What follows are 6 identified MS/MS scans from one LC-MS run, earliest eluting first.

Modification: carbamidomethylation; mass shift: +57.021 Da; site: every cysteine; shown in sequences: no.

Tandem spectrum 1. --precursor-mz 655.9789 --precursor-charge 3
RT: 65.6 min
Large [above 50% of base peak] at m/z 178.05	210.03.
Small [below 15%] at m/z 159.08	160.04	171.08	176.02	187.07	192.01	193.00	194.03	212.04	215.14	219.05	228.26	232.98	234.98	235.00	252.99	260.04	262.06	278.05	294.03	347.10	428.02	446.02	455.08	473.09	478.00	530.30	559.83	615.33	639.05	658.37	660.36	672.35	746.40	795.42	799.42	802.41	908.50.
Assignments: y(5) at 530.30, y(6) at 658.37, y(7) at 795.42, y(8) at 908.50, y(10)++ at 559.83, y(13)++ at 660.36, b(2) at 187.07, b(3) at 347.10, a(2) at 159.08
Top candidate: DACQGDSGGPLLHQLANGR, strong
Cleavages seen: 8 of 18; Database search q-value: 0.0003; Neutral mass: 1964.915 Da; Order not shown by the fragments: D1-A2, Q4-D6, S7-G9, P10-L11, L15-R19

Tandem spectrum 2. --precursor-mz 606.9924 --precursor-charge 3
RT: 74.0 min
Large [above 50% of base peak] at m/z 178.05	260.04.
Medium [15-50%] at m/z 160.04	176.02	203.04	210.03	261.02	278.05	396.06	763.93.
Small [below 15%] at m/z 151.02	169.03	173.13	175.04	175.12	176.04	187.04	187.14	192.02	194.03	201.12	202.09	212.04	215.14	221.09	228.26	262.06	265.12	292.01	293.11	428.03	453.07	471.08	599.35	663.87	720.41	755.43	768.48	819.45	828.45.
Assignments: y(1) at 175.12, y(7) at 768.48, y(10)++ at 599.35, y(11)++ at 663.87, y(12)++ at 720.41, y(13)++ at 763.93, y(14)++ at 828.45, b(2) at 293.11, y(13)-NH3++ at 755.43, y(14)-H2O++ at 819.45, a(2) at 265.12
Top candidate: YESLELCRPVLVQGR, strong
Cleavages seen: 7 of 14; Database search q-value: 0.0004; Neutral mass: 1817.955 Da; Order not shown by the fragments: L6-R8, P9-G14

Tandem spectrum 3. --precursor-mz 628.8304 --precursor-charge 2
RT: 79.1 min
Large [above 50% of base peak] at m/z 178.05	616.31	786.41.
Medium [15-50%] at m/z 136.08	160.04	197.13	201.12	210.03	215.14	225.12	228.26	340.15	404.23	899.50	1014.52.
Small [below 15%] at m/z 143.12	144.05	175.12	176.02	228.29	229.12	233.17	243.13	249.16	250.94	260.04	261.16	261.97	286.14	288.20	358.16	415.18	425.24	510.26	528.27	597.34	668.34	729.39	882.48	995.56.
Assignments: y(1) at 175.12, y(4) at 404.23, y(6) at 616.31, y(7) at 729.39, y(8) at 786.41, y(9) at 899.50, y(10) at 1014.52, b(2) at 243.13, b(3) at 358.16, b(5) at 528.27, b(2)-H2O at 225.12, b(3)-H2O at 340.15, b(5)-H2O at 510.26, a(2) at 215.14, int(ID-CO) at 201.12, int(ID) at 229.12, int(DIG) at 286.14
Top candidate: EIDIGIPDATGR, very strong
Cleavages seen: 7 of 11; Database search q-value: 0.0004; Neutral mass: 1255.646 Da; Order not shown by the fragments: E1-I2, P7-D8, A9-G11

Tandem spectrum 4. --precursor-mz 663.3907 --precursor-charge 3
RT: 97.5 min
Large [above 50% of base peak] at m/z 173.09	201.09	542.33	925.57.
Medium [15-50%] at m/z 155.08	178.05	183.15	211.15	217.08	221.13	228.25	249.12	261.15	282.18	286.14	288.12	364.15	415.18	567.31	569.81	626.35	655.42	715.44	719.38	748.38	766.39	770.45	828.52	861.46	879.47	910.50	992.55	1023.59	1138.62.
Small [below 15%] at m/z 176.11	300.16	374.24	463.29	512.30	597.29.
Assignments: y(7) at 715.44, y(8) at 828.52, y(9) at 925.57, y(9)++ at 463.29, y(13)++ at 655.42, b(7) at 766.39, b(8) at 879.47, b(9) at 992.55, b(7)-H2O at 748.38, b(8)-H2O at 861.46, int(LAP) at 282.18, int(AVD) at 286.14, int(PLAVDA) at 567.31
Top candidate: VVHQQSSLLAPLAVDAVLK, strong
Cleavages seen: 7 of 18; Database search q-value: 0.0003; Neutral mass: 1987.150 Da; Order not shown by the fragments: V1-S6, A13-K19

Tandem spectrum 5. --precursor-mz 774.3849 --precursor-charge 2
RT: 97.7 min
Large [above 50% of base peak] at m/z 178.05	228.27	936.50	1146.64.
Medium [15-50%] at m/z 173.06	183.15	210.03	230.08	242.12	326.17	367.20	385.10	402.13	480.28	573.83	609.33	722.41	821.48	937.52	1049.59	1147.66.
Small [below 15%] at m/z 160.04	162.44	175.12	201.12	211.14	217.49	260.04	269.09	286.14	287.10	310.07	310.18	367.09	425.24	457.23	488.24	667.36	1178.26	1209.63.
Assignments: y(2) at 310.18, y(3) at 367.20, y(4) at 480.28, y(5) at 609.33, y(6) at 722.41, y(7) at 821.48, y(8) at 936.50, y(9) at 1049.59, y(10) at 1146.64, y(10)++ at 573.83, b(2) at 173.06, b(3) at 287.10, b(4) at 402.13, b(3)-H2O at 269.09, b(4)-NH3 at 385.10, int(PI-CO) at 183.15, int(PI) at 211.14, int(DN) at 230.08, int(DPI) at 326.17, int(PIDV) at 425.24
Top candidate: GDNDPIDVLEIGYK, very strong
Cleavages seen: 11 of 13; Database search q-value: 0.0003; Neutral mass: 1546.755 Da; Order not shown by the fragments: G1-D2, Y13-K14

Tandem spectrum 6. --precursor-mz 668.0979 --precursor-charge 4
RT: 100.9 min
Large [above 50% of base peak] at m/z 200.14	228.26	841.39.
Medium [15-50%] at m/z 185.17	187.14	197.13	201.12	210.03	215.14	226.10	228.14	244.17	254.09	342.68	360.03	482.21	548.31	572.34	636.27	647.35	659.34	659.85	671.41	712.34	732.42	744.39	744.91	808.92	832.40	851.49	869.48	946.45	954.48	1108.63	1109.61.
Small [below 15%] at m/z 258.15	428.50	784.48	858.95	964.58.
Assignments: y(5) at 548.31, y(7) at 732.42, y(8) at 869.48, y(12)++ at 659.34, y(14)++ at 744.39, y(15)++ at 808.92, b(6) at 712.34, b(7) at 841.39, b(8) at 954.48, y(2)-NH3 at 258.15, y(8)-H2O at 851.49
Top candidate: VVHDNFEIVEGLM[+15.9949]TTVHAITATQK, strong
Cleavages seen: 9 of 23; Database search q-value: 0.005; Neutral mass: 2668.362 Da; Order not shown by the fragments: V1-F6, G11-L12, M13-V16, A18-I19, T20-K24

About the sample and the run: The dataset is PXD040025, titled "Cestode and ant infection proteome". The sample analysed here came from Temnothorax nylanderi. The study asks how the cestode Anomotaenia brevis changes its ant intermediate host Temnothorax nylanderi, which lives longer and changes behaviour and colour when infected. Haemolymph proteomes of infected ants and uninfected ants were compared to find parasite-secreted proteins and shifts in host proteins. Protease used: trypsin. Setup: Q Exactive HF, HCD.